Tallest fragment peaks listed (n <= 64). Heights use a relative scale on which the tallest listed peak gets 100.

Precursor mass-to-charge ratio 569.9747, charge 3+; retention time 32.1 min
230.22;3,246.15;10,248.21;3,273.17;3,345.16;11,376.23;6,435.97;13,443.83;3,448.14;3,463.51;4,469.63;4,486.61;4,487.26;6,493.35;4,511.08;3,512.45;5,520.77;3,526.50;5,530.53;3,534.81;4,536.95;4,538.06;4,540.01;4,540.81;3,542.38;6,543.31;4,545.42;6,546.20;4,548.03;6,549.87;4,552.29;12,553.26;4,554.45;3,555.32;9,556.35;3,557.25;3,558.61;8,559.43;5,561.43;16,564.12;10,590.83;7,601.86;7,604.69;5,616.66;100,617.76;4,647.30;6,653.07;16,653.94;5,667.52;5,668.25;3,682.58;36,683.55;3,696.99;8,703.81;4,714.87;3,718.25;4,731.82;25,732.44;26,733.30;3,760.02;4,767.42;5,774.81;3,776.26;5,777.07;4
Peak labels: 246.15: y2, 682.58: y11²⁺, 345.16: b1, 731.82: b10²⁺, 564.12: precursor-H2O³⁺
Ranked matches:
* (+229.16)-DNRVVLFEMEAR (good)
Calculated mass: 1706.8977 Da; Precursor error: +2.7 ppm; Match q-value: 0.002; Species: Homo sapiens; Precursor neutral mass: 1706.902 Da

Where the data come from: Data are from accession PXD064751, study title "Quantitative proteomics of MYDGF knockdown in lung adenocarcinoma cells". Source species: Homo sapiens. The study examines which biological processes MYDGF regulates in lung cells, following its identification as a candidate regulator in EGFR wild-type lung adenocarcinoma. Cells from a normal lung fibroblast line, an EGFR wild-type and an EGFR-mutant adenocarcinoma line were treated with control or MYDGF siRNA and compared by TMT 6-plex proteomics. All six runs are strong cation exchange fractions of one pooled TMT mix. The peptides result from digestion with trypsin. How were the spectra acquired? On Orbitrap Fusion Lumos, using CID. Expect fragment mass errors of up to 0.5 m/z.